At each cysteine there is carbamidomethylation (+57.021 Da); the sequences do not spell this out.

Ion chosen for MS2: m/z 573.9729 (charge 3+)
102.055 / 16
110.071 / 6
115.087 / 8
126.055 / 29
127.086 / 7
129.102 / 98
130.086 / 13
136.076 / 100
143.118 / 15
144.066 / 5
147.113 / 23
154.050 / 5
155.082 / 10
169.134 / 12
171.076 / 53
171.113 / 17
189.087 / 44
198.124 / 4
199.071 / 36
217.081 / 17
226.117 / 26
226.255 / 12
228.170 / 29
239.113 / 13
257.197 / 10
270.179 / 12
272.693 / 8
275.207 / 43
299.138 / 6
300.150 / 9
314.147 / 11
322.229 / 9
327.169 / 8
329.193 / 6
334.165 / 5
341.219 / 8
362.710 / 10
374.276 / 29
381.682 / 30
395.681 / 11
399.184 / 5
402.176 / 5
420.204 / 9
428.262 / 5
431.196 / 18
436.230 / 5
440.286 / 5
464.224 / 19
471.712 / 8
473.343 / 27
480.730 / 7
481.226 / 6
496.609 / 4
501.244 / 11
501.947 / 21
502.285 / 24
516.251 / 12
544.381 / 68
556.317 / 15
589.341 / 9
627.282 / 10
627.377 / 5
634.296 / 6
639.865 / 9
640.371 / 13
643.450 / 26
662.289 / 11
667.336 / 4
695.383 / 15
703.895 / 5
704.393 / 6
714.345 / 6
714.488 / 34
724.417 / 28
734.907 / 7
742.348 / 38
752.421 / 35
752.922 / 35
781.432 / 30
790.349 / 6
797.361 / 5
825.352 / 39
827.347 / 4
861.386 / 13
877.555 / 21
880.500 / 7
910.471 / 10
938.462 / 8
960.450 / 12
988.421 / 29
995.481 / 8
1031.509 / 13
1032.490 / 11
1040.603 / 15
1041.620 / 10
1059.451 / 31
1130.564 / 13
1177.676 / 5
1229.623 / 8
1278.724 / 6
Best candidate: ESPQTHYYAVAVVKK, secure
Error: -1.3 ppm | Matched intensity: 65% | Bond coverage: 13 of 14 | Precursor neutral mass: 1718.897 Da | Residues whose order the peaks leave open: E1-S2
Peak identities: 147.113 [y(1)]; 275.207 [y(2)]; 374.276 [y(3)]; 473.343 [y(4)]; 544.381 [y(5)]; 272.693 [y(5)^2]; 643.450 [y(6)]; 322.229 [y(6)^2]; 714.488 [y(7)]; 877.555 [y(8)]; 1040.603 [y(9)]; 1177.676 [y(10)]; 589.341 [y(10)^2]; 1278.724 [y(11)]; 639.865 [y(11)^2]; 703.895 [y(12)^2]; 752.421 [y(13)^2]; 501.947 [y(13)^3]; 217.081 [b(2)]; 129.102 [y(1)-18]; 130.086 [y(1)-17]; 257.197 [y(2)-18]; 695.383 [y(12)-17^2]; 199.071 [b(2)-18]; 662.289 [b(6)-18]; 825.352 [b(7)-18]; 988.421 [b(8)-18]; 1059.451 [b(9)-18]; 714.345 [b(13)-18^2]; 102.055 [a(1)]; 189.087 [a(2)]; 143.118 [internal AV-28]; 171.113 [internal AV]; 198.124 [internal PQ-28]; 226.117 [internal PQ]; 228.170 [internal VK]; 239.113 [internal TH]; 270.179 [internal VAV]; 327.169 [internal PQT]; 341.219 [internal AVAV]; 402.176 [internal THY]; 464.224 [internal PQTH]; 790.349 [internal PQTHYY]; 110.071 [H immonium]; 136.076 [Y immonium]; 502.285 [y(13)^3 13C]; 640.371 [y(11)^2 13C]; 704.393 [y(12)^2 13C]; 752.922 [y(13)^2 13C]

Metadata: Digestion of the proteins employed trypsin. MS/MS acquired on Orbitrap Exploris 480.